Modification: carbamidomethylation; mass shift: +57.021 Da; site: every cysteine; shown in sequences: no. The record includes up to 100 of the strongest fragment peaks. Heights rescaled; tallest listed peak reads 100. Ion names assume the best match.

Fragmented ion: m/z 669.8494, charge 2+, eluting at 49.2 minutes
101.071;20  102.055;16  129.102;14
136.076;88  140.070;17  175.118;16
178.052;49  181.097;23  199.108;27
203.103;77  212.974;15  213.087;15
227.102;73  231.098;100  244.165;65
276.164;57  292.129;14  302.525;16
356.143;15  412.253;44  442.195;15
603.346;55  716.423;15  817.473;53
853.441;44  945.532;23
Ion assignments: 175.118 y1+ +R | 276.164 y2+ +T | 603.346 y5+ +VVE | 716.423 y6+ +I | 817.473 y7+ +T | 945.532 y8+ +Q | 231.098 b2+ +TE | 213.087 b2-H2O+ | 203.103 a2+ | 292.129 internal-YQ | 101.071 immonium Q | 102.055 immonium E | 136.076 immonium Y
Proposed peptide: TEYQTIVVETR
Confidence in the match: 99%
Not ruled out: -
Modifications: none; Elemental formula: C58H95N15O21; Calculated monoisotopic mass: 1337.6827 Da; Explained intensity: 57%; Cleavages seen: 7 of 10; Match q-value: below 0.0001

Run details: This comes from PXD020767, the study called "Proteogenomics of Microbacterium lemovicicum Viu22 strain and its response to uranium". Origin (species): Microbacterium sp. LEw-1055. Experimental condition: strain: Viu22. Protease: trypsin. Instrument | Q Exactive HF.